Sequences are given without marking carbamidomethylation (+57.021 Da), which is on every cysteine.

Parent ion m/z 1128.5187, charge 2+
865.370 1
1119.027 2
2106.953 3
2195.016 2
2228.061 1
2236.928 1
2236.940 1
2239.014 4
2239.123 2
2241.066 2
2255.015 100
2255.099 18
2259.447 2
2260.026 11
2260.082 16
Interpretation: WGAEHFHMGDIGNLVADNSGK with an M+1 precursor
Match probability: 15%
Other possibilities: WGAEHFHMGDIGN(deam)LVADNSGK, 10%; WGAEHFHMGDIGNLVADN(deam)SGK, 10%
Precursor neutral mass: 2255.023 Da (M+1 peak)
Annotation (best match):
865.370 1 b7
1119.027 2 parent-H2O++
2106.953 3 ?
2195.016 2 ?
2228.061 1 ?
2236.928 1 ?
2236.940 1 ?
2239.014 4 ?
2239.123 2 ?
2241.066 2 ?
2255.015 100 ?
2255.099 18 ?
2259.447 2 ?
2260.026 11 ?
2260.082 16 ?

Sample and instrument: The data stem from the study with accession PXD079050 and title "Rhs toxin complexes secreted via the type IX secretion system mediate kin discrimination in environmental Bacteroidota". organism=Chryseobacterium nematophagum. The sample: material: culture supernatant (secreted proteins); time: overnight culture; extract: TCA precipitation. The peptides result from digestion with trypsin. The spectra were recorded on timsTOF HT.